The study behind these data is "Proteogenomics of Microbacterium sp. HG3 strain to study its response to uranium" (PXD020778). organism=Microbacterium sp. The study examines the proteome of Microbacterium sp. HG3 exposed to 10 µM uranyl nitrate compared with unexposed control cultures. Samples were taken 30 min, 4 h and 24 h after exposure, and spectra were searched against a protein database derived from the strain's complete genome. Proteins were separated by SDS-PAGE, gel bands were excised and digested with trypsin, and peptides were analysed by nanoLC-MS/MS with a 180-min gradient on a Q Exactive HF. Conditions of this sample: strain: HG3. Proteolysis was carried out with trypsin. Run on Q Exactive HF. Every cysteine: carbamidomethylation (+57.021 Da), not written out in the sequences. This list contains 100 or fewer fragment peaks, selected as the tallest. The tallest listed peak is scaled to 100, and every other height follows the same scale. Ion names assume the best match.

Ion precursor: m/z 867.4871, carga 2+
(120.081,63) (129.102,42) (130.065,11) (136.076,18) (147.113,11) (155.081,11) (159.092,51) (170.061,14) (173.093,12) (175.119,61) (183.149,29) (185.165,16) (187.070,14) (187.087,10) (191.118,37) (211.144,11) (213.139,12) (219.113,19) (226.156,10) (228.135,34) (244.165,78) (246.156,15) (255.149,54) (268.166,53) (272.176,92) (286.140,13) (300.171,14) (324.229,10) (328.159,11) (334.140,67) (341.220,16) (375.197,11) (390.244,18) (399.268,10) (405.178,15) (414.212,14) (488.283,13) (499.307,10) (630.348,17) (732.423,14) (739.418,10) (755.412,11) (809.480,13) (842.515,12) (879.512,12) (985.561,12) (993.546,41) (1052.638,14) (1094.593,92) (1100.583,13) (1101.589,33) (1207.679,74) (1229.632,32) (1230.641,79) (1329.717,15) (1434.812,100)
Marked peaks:
* 175.119 = y1 +R
* 390.244 = y3 +SK
* 732.423 = y6 +QTI
* 879.512 = y7 +F
* 993.546 = y8 +N
* 1094.593 = y9 +T
* 1207.679 = y10 +L
* 1434.812 = y13 +GGL
* 300.171 = b2 +WL
* 414.212 = b4 +GG
* 272.176 = a2
* 228.135 = int LGG
* 341.220 = int LGGL
* 120.081 = imm(F)
* 159.092 = imm(W)
Candidate: WLGGLLTNFQTISKR
Probability correct: 0.99
Modifications: none | Theoretical neutral mass: 1732.9624 Da